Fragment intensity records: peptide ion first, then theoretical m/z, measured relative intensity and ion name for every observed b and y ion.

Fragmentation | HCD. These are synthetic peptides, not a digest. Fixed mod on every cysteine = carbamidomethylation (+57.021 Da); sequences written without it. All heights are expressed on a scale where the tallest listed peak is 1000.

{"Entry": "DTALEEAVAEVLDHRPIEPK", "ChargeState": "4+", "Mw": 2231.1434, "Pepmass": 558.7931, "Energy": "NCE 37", "Mz": [147.113, 217.082, 244.166, 288.119, 438.756, 496.270, 552.812, 583.345, 602.346, 666.867, 702.386, 739.446, 751.920, 787.438, 851.960, 876.505, 916.481, 1104.616, 1203.684], "intensity": [269, 244, 956, 166, 450, 194, 256, 178, 193, 396, 1000, 171, 240, 353, 222, 614, 333, 296, 139], "ion": ["y1", "b2", "y2", "b3", "y7²⁺", "y8²⁺", "y9²⁺", "y5", "y10²⁺", "y11²⁺", "y12²⁺", "y6", "y13²⁺", "y14²⁺", "y15²⁺", "y7", "y16²⁺", "y9", "y10"]}

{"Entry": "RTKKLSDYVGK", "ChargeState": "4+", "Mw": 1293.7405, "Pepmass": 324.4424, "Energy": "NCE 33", "Mz": [147.113, 152.105, 204.134, 233.637, 257.677, 258.156, 277.168, 303.203, 314.219, 357.735, 386.251, 415.248, 466.266, 496.780, 514.346, 627.430, 714.462, 829.489], "intensity": [358, 30, 1000, 9, 57, 51, 12, 254, 106, 121, 172, 212, 19, 57, 165, 59, 63, 54], "ion": ["y1", "y3²⁺", "y2", "y4²⁺", "b4²⁺", "b2", "b7³⁺", "y3", "b5²⁺", "b6²⁺", "b3", "b7²⁺", "y4", "b8²⁺", "b4", "b5", "b6", "b7"]}

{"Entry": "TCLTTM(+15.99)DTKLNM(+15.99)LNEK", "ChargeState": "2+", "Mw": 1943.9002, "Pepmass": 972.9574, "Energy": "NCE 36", "Mz": [147.113, 262.086, 276.155, 375.170, 390.198, 476.217, 503.273, 503.282, 764.361], "intensity": [45, 1000, 47, 293, 172, 49, 45, 45, 81], "ion": ["y1", "b2", "y2", "b3", "y3", "b4", "y8²⁺", "y4", "y6"]}

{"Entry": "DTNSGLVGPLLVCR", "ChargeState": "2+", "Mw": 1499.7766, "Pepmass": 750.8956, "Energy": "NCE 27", "Mz": [175.119, 217.082, 331.125, 335.150, 407.734, 418.157, 434.218, 457.268, 475.178, 547.302, 588.262, 642.858, 687.331, 744.352, 757.439, 814.460, 913.529, 954.489, 1026.613, 1067.573, 1083.634, 1166.642, 1170.666, 1284.709], "intensity": [24, 35, 34, 94, 3, 50, 93, 4, 62, 45, 160, 4, 83, 28, 258, 1000, 509, 5, 78, 10, 137, 7, 58, 12], "ion": ["y1", "b2", "b3", "y2", "y7²⁺", "b4", "y3", "y8²⁺", "b5", "y4", "b6", "y12²⁺", "b7", "b8", "y6", "y7", "y8", "b10", "y9", "b11", "y10", "b12", "y11", "y12"]}

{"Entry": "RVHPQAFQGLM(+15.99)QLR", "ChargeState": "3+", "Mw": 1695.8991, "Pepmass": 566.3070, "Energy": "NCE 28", "Mz": [175.119, 197.121, 245.648, 256.177, 282.152, 288.203, 309.677, 338.694, 345.196, 367.205, 393.236, 416.262, 418.730, 431.234, 482.759, 490.288, 504.768, 511.270, 563.297, 567.812, 604.316, 618.347, 641.330, 652.843, 676.381, 689.384, 705.359, 721.372, 733.403, 761.901, 836.453, 861.461, 964.511, 1008.530, 1021.533, 1079.567, 1207.625, 1304.678], "intensity": [103, 27, 15, 21, 25, 39, 544, 32, 793, 23, 1000, 68, 246, 58, 342, 89, 57, 233, 178, 48, 33, 102, 35, 577, 91, 205, 43, 17, 606, 14, 168, 288, 32, 145, 31, 163, 8, 8], "ion": ["y1", "b3²⁺", "b4²⁺", "b2", "y4²⁺", "y2", "b5²⁺", "y5²⁺", "b6²⁺", "y6²⁺", "b3", "y3", "b7²⁺", "y7²⁺", "b8²⁺", "b4", "y8²⁺", "b9²⁺", "y4", "b10²⁺", "y10²⁺", "b5", "b11²⁺", "y11²⁺", "y5", "b6", "b12²⁺", "y12²⁺", "y6", "b13²⁺", "b7", "y7", "b8", "y8", "b9", "y9", "y10", "y11"]}

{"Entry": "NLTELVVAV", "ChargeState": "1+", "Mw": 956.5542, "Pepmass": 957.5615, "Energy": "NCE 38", "Mz": [189.123, 228.134, 329.182, 458.225, 571.309, 670.377], "intensity": [47, 1000, 283, 514, 262, 111], "ion": ["y2", "b2", "b3", "b4", "b5", "b6"]}

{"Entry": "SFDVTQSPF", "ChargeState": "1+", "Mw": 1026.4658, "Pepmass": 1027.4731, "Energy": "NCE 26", "Mz": [166.086, 235.108, 263.139, 350.135, 350.171, 449.203, 478.230, 550.251, 579.277, 678.309, 765.341, 793.373, 862.394], "intensity": [6, 35, 461, 327, 235, 297, 118, 307, 131, 233, 1000, 9, 31], "ion": ["y1", "b2", "y2", "b3", "y3", "b4", "y4", "b5", "y5", "b6", "b7", "y7", "b8"]}

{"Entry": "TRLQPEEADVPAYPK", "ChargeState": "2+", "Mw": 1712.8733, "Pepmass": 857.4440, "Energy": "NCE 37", "Mz": [147.113, 244.166, 258.156, 371.240, 407.229, 427.722, 463.241, 478.266, 499.299, 520.754, 570.288, 575.319, 596.352, 618.815, 674.387, 725.394, 789.414, 854.437, 925.474, 989.494, 1040.501, 1139.569, 1215.589, 1236.622, 1307.659, 1470.722], "intensity": [168, 818, 27, 25, 127, 25, 16, 6, 155, 76, 39, 113, 7, 15, 40, 60, 4, 87, 22, 5, 1000, 283, 14, 14, 173, 126], "ion": ["y1", "y2", "b2", "b3", "y3", "b7²⁺", "b8²⁺", "y4", "b4", "b9²⁺", "b10²⁺", "y5", "b5", "b11²⁺", "y6", "b6", "y7", "b7", "b8", "y9", "b9", "b10", "y11", "b11", "b12", "b13"]}

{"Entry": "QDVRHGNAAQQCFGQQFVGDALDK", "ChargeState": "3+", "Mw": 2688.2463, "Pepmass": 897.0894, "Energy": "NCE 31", "Mz": [147.113, 244.093, 262.140, 375.224, 404.196, 439.715, 446.261, 475.234, 499.262, 539.263, 561.288, 603.292, 618.309, 636.321, 683.307, 717.378, 785.352, 807.386, 849.382, 864.446, 878.423, 913.411, 949.460, 992.505, 1036.479, 1077.518, 1177.585, 1205.577, 1223.588, 1324.653, 1484.684], "intensity": [358, 132, 470, 146, 218, 384, 418, 316, 208, 404, 146, 286, 1000, 110, 121, 384, 86, 159, 252, 454, 355, 139, 388, 183, 79, 193, 570, 189, 112, 364, 108], "ion": ["y1", "b2", "y2", "y3", "b7²⁺", "b8²⁺", "y4", "b9²⁺", "b4", "b10²⁺", "y5", "b11²⁺", "y6", "b5", "b12²⁺", "y7", "b14²⁺", "b7", "b15²⁺", "y8", "b8", "b16²⁺", "b9", "y9", "b18²⁺", "b10", "y11", "b11", "y22²⁺", "y12", "y13"]}

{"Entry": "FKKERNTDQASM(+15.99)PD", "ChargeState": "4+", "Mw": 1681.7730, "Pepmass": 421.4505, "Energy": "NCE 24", "Mz": [134.045, 231.098, 276.171, 340.514, 383.200, 406.879, 435.890, 452.754, 484.902, 510.267, 574.296, 609.815, 653.331], "intensity": [100, 1000, 52, 352, 224, 89, 114, 38, 67, 562, 437, 298, 328], "ion": ["y1", "y2", "b2", "b8³⁺", "b9³⁺", "b10³⁺", "b11³⁺", "b7²⁺", "b12³⁺", "b8²⁺", "b9²⁺", "b10²⁺", "b11²⁺"]}

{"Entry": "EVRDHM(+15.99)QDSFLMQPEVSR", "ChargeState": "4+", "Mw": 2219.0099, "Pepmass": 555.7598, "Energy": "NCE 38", "Mz": [175.119, 229.118, 262.151, 294.161, 319.156, 361.219, 392.674, 456.703, 490.262, 500.246, 514.217, 557.733, 587.315, 631.267, 637.305, 687.809, 715.373, 784.341, 912.399, 1114.458], "intensity": [192, 47, 73, 141, 23, 215, 40, 75, 168, 48, 294, 407, 1000, 190, 156, 17, 61, 66, 20, 14], "ion": ["y1", "b2", "y2", "y5²⁺", "b5²⁺", "y3", "b6²⁺", "b7²⁺", "y4", "b4", "b8²⁺", "b9²⁺", "y5", "b10²⁺", "b5", "b11²⁺", "y6", "b6", "b7", "b9"]}

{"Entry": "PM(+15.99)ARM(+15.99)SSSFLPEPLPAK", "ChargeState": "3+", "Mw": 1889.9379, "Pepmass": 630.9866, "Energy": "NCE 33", "Mz": [147.113, 218.150, 245.095, 263.173, 310.138, 315.203, 353.654, 376.221, 397.170, 428.287, 432.763, 440.686, 472.234, 514.220, 525.340, 570.762, 619.269, 619.289, 654.382, 683.810, 732.336, 751.435, 823.932, 864.519, 880.365, 897.450, 1011.587, 1027.434, 1140.518], "intensity": [172, 69, 68, 16, 15, 874, 30, 277, 83, 39, 34, 237, 17, 224, 674, 97, 35, 35, 62, 41, 20, 1000, 36, 83, 152, 40, 27, 246, 115], "ion": ["y1", "y2", "b2", "y5²⁺", "b5²⁺", "y3", "b6²⁺", "y7²⁺", "b7²⁺", "y4", "y8²⁺", "b8²⁺", "b4", "b9²⁺", "y5", "b10²⁺", "b5", "b11²⁺", "y6", "b12²⁺", "b13²⁺", "y7", "y15²⁺", "y8", "b8", "y16²⁺", "y9", "b9", "b10"]}

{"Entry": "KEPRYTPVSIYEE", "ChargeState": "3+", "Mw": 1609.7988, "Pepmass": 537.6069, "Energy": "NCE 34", "Mz": [148.060, 258.145, 277.103, 388.208, 436.735, 440.166, 486.269, 529.785, 586.327, 628.812, 667.859, 674.362, 732.380, 775.410, 971.531, 1058.563, 1171.647], "intensity": [1000, 47, 66, 20, 34, 22, 92, 285, 212, 9, 51, 10, 23, 37, 28, 59, 58], "ion": ["y1", "b2", "y2", "b6²⁺", "b7²⁺", "y3", "b8²⁺", "b9²⁺", "b10²⁺", "y10²⁺", "b11²⁺", "b5", "b12²⁺", "b6", "b8", "b9", "b10"]}